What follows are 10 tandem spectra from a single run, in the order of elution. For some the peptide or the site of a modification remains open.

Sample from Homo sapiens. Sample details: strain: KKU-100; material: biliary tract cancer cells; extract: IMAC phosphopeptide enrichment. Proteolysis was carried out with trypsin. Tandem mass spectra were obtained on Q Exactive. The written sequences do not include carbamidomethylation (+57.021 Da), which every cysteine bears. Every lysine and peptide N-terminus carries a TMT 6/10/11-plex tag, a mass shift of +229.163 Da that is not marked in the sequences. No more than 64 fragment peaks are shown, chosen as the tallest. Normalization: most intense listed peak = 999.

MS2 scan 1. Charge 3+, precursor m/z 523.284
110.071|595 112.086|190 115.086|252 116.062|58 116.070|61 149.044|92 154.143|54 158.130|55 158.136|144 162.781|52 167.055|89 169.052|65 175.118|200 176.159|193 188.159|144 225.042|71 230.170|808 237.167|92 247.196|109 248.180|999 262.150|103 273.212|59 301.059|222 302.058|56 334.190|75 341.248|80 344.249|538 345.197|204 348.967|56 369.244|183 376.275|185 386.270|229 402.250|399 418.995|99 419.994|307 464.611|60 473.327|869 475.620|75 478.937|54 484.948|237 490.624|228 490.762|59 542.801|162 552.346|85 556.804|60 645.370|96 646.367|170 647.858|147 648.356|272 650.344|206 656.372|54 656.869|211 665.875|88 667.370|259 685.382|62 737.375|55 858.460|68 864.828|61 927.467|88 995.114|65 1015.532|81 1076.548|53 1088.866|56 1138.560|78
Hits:
- RPS[Phospho]DSSRPK, 0.90
PTMs: phosphorylation on S3 | Elemental formula: C57[13C]8H113N18[15N]2O22P | Measured neutral mass: 1566.830 Da
Explained peaks:
y1 376.28
y2 473.33
y2 2+ 237.17
y5 2+ 402.25
b1 386.27
y8-H3PO4 2+ 542.80
b3-H3PO4 552.35
b4-H3PO4 667.37
b4-H3PO4 2+ 334.19
prec-H3PO4 3+ 490.62
Imm-R-NH3 112.09
whole tag 230.17

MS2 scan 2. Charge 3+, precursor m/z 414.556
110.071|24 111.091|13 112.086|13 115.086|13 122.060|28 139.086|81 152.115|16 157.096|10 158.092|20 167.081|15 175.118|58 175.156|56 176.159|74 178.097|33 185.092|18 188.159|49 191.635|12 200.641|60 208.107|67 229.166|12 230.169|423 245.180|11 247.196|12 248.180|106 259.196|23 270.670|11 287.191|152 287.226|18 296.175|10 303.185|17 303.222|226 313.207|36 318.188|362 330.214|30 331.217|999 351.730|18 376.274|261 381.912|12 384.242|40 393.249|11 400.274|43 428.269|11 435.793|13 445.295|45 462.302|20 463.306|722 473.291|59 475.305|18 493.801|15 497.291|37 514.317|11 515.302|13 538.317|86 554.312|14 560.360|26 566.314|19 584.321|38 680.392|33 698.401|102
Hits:
- TPSS[Phospho]PSK, 0.95
PTMs: phosphorylation on S4 | Elemental formula: C45[13C]8H91N10[15N]2O19P | Measured neutral mass: 1240.646 Da
Explained peaks:
y1 376.27
y2 463.31
y3 560.36
b1 331.22
b2 428.27
b3 515.30
y2-H2O 445.30
b3-H2O 497.29
b4-H3PO4 584.32
a1 303.22
a2 400.27
internal PS-CO 157.10
internal PS-H2O 167.08
internal PS 185.09
whole tag 230.17

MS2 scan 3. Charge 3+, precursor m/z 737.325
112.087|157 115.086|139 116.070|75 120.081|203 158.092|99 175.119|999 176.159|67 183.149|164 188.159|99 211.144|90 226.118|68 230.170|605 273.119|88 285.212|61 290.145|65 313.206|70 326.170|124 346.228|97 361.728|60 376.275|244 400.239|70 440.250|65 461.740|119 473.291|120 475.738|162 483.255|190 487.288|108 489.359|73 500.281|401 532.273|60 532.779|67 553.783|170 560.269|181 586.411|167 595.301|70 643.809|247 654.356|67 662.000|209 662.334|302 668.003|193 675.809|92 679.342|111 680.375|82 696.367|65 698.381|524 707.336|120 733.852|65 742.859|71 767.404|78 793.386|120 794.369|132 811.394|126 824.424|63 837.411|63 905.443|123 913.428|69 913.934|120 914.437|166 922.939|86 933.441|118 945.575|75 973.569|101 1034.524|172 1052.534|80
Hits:
- M[Oxidation]SCFSRPSM[Oxidation]S[Phospho]PTPLDR, 0.85
PTMs: oxidation on M1, oxidation on M9 and phosphorylation on S10 | Elemental formula: C85[13C]4H146N24[15N]O32PS3 | Measured neutral mass: 2208.953 Da
Explained peaks:
y1 175.12
y2 290.15
y4 500.28
y6 698.38
y1-NH3 158.09
y2-NH3 273.12
y4-NH3 483.26
y6-H2O 680.38
y7-H3PO4 767.40
y8-H3PO4 914.44
b2-CH4SO 400.24
b3-CH4SO 560.27
b4-CH4SO 707.34
b5-CH4SO 794.37
internal PLD 326.17
Imm-R-NH3 112.09
Imm-F 120.08
whole tag 230.17

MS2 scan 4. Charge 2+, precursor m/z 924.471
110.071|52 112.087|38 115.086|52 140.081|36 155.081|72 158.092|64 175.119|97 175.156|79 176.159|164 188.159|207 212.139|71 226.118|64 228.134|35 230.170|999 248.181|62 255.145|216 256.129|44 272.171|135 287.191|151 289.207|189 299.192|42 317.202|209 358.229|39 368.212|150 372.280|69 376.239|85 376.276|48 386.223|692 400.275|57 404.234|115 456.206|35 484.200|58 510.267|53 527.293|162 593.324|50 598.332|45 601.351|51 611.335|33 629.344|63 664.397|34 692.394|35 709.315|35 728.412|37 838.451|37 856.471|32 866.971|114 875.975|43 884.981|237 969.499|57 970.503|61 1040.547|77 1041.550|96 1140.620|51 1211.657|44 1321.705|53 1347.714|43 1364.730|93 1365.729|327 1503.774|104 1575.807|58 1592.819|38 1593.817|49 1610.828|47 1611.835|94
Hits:
- SS[Phospho]PGAVAGLSNAPGTPR, 0.85
PTMs: phosphorylation on S2 | Elemental formula: C72[13C]4H128N22[15N]O28P | Measured neutral mass: 1846.927 Da
Explained peaks:
y1 175.12
y2 272.17
y5 527.29
y6 598.33
y11 1040.55
y15 1364.73
b1 317.20
b2 484.20
b5 709.32
y1-NH3 158.09
y2-NH3 255.15
y5-NH3 510.27
b2-H3PO4 386.22
b5-H3PO4 611.34
a1 289.21
a2 456.21
internal PGA 226.12
internal GAV 228.13
internal PGT 256.13
Imm-R-NH3 112.09
whole tag 230.17
y11 isotope 1041.55

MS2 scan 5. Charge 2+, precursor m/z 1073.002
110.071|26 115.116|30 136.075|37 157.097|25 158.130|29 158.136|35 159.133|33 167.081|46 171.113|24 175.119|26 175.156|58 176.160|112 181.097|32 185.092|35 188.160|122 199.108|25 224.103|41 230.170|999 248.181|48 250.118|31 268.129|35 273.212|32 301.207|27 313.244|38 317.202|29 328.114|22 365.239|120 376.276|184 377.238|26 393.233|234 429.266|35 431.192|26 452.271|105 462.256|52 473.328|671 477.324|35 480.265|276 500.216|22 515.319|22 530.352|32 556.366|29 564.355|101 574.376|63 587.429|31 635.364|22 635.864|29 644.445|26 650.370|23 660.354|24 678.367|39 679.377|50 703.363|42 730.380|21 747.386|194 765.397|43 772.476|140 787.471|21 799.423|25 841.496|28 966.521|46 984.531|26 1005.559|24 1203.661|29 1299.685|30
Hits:
- YSPTSPT[Phospho]YS[Phospho]PTTPK, 0.55
- YSPTSPTY[Phospho]S[Phospho]PTTPK, 0.25
- YSPTS[Phospho]PTYS[Phospho]PTTPK, 0.15
Localization is not certain.
Measured neutral mass: 2143.989 Da
Explained peaks for the first candidate:
y1 376.28
y2 473.33
y3 574.38
y5 772.48
b1 393.23
b2 480.27
b4 678.37
b5 765.40
y3-H2O 556.37
y6-H3PO4 841.50
b2-H2O 462.26
b4-H2O 660.35
b5-H2O 747.39
a1 365.24
a2 452.27
a4 650.37
internal SP-CO 157.10
internal SP-H2O 167.08
internal PT-CO 171.11
internal PT-H2O 181.10
internal SP 185.09
internal PT 199.11
Imm-Y 136.08
whole tag 230.17

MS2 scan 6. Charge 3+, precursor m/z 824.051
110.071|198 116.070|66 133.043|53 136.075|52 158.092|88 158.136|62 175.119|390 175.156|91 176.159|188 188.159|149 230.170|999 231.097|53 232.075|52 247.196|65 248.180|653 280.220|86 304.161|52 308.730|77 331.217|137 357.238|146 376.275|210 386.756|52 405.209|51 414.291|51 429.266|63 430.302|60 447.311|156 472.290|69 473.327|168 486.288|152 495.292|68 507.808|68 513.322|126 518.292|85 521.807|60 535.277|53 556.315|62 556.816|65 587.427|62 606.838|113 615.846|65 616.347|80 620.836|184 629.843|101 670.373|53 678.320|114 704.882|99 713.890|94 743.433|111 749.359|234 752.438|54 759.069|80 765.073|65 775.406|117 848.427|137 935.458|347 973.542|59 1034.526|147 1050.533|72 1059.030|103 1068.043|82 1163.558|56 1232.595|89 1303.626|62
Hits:
- KGS[Phospho]SGNAS[Phospho]EVSVACLTER, 0.95
PTMs: phosphorylation on S3 and phosphorylation on S8 | Elemental formula: C89[13C]8H168N26[15N]2O40P2S | Measured neutral mass: 2469.131 Da
Explained peaks:
y1 175.12
y2 304.16
y3 405.21
y4 518.29
y5 678.32
y6 749.36
y7 848.43
y8 935.46
y9 1034.53
b1 587.43
b6 2+ 535.28
y1-NH3 158.09
y11-H3PO4 1232.60
y12-H3PO4 1303.63
b3-H3PO4 2+ 357.24
b5-H3PO4 2+ 429.27
b6-H3PO4 2+ 486.29
b7-H3PO4 2+ 521.81
Imm-C(cam) 133.04
whole tag 230.17

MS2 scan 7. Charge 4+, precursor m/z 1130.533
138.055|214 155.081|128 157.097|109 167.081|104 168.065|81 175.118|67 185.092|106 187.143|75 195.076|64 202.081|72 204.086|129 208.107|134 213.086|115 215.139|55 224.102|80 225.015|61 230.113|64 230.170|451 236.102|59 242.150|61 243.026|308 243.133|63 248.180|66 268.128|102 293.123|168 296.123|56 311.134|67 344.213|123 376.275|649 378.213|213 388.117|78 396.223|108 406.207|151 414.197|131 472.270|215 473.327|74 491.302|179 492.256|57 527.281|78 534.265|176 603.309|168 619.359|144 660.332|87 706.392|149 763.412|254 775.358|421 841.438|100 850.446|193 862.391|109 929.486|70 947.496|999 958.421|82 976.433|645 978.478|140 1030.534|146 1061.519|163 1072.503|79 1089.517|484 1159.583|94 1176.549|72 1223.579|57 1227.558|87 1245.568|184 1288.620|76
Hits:
- NQMGDSNISS[Phospho]PGLQPSTQLSNLGSTETLEEM[Oxidation]PSGSQDK, 0.60
- NQMGDSNISSPGLQPS[Phospho]TQLSNLGSTETLEEM[Oxidation]PSGSQDK, 0.05
- NQMGDSNISSPGLQPSTQLS[Phospho]NLGSTETLEEM[Oxidation]PSGSQDK, 0.05
- NQMGDSNISSPGLQPSTQLSNLGS[Phospho]TETLEEM[Oxidation]PSGSQDK, 0.05
Localization is not certain.
Measured neutral mass: 4518.103 Da
Explained peaks for the first candidate:
y1 376.28
y2 491.30
y3 619.36
y4 706.39
y5 763.41
y6 850.45
y7 947.50
y9 1223.58
b1 344.21
b2 472.27
b3 603.31
b4 660.33
b5 775.36
b6 862.39
b7 976.43
b8 1089.52
b9 1176.55
y7-H2O 929.49
y8-CH4SO 1030.53
y9-CH4SO 1159.58
y10-CH4SO 1288.62
b7-H2O 958.42
b10-H3PO4 1245.57
a8 1061.52
internal PG 155.08
internal PS-CO 157.10
internal PS-H2O 167.08
internal PS 185.09
internal TL-CO 187.14
internal SN 202.08
internal TL 215.14
internal TQ 230.11
internal LQ 242.15
internal LE 243.13
internal PGLQ 396.22
internal QPST 414.20
internal PSTQL 527.28
whole tag 230.17

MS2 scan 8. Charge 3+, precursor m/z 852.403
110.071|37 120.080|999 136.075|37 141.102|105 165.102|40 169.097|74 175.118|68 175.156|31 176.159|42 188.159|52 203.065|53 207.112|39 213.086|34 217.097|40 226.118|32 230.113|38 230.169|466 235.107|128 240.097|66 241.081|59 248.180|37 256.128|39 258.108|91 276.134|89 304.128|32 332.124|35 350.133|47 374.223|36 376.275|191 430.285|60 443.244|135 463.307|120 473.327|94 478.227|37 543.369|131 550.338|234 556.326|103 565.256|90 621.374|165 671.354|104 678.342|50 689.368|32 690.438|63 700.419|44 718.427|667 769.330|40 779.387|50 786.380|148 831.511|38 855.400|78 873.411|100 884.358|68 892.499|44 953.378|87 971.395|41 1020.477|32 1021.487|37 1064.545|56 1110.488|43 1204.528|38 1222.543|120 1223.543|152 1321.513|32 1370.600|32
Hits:
- SGS[Phospho]LDDSFSDFQELPASSK, 0.98
PTMs: phosphorylation on S3 | Elemental formula: C102[13C]8H170N23[15N]2O42P | Measured neutral mass: 2554.187 Da
Explained peaks:
y1 376.28
y2 463.31
y3 550.34
y4 621.37
y5 718.43
y6 831.51
b2 374.22
b5 769.33
b6 884.36
b7 971.40
y5-H2O 700.42
b3-H3PO4 443.24
b4-H3PO4 556.33
b5-H3PO4 671.35
b6-H3PO4 786.38
b7-H3PO4 873.41
b7-H2O 953.38
b8-H3PO4 1020.48
b10-H3PO4 1222.54
internal PA-CO 141.10
internal PA 169.10
internal DS 203.07
internal SF-CO 207.11
internal SF-H2O 217.10
internal QE-CO 230.11
internal SF 235.11
internal QE-H2O 240.10
internal PAS 256.13
internal QE 258.11
internal FQ 276.13
internal DSF-H2O 332.12
internal DSF 350.13
Imm-F 120.08
whole tag 230.17
b8-H3PO4 isotope 1021.49
b10-H3PO4 isotope 1223.54

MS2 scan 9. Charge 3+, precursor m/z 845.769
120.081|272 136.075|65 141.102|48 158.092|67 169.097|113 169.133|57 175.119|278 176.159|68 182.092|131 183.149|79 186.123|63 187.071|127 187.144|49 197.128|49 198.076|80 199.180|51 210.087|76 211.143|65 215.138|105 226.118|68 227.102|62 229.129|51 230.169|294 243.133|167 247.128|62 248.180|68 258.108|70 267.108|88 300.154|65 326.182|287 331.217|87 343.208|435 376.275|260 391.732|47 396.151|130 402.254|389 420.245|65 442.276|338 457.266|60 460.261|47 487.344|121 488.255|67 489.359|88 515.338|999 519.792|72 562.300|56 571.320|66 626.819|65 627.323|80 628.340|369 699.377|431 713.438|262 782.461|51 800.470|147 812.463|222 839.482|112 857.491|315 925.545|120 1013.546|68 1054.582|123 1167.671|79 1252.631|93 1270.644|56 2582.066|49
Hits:
- TALPTSGSS[Phospho]AGELELLAGEVPAR, 0.50
- TALPTSGS[Phospho]SAGELELLAGEVPAR, 0.45
Localization is not certain.
Measured neutral mass: 2534.285 Da
Explained peaks for the first candidate:
y1 175.12
y3 343.21
y4 442.28
y5 571.32
y6 628.34
y7 699.38
y8 812.46
y9 925.55
y10 1054.58
y11 1167.67
b1 331.22
b2 402.25
b3 515.34
b5 713.44
b6 800.47
b7 857.49
y1-NH3 158.09
y2-NH3 229.13
y3-NH3 326.18
b6-H2O 782.46
b7-H2O 839.48
b9-H3PO4 1013.55
b12-H3PO4 1270.64
a3 487.34
internal PA-CO 141.10
internal PA 169.10
internal VP-CO 169.13
internal LP-CO 183.15
internal GE 187.07
internal VP 197.13
internal LP 211.14
internal EL-CO 215.14
internal EL 243.13
internal AGE 258.11
internal GEL 300.15
whole tag 230.17

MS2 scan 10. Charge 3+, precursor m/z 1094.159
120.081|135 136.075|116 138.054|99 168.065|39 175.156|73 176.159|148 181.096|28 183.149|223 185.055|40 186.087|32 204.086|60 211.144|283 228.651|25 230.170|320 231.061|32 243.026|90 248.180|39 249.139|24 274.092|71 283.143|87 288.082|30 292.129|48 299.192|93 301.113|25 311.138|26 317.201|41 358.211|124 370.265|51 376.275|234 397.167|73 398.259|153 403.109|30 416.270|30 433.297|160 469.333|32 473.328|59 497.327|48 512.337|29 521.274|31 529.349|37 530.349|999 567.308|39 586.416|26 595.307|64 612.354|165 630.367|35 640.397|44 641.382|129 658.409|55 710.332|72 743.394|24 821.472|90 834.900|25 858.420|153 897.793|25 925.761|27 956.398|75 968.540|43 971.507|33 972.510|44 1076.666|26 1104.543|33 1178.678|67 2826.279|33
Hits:
- S[Phospho]VVDMDLDDTDDGDDNAPLFYQPGK, 0.99
PTMs: phosphorylation on S1 | Elemental formula: C132[13C]8H213N30[15N]2O54PS | Measured neutral mass: 3279.455 Da
Explained peaks:
y1 376.28
y2 433.30
y3 530.35
y4 658.41
y5 821.47
y6 968.54
y8 1178.68
b1 397.17
b3 595.31
b4 710.33
b6 956.40
y2-NH3 416.27
y3-H2O 512.34
y4-H2O 640.40
y4-NH3 641.38
b2-H3PO4 398.26
b3-H3PO4 497.33
b4-H3PO4 612.35
b5-H3PO4 743.39
b6-H3PO4 858.42
b7-H3PO4 971.51
a3 567.31
internal PL-CO 183.15
internal NA 186.09
internal PL 211.14
internal DD 231.06
internal FY-CO 283.14
internal DDG 288.08
internal YQ 292.13
internal DNA 301.11
internal FY 311.14
internal PLF 358.21
internal DDGD 403.11
internal PLFY 521.27
Imm-F 120.08
Imm-Y 136.08
whole tag 230.17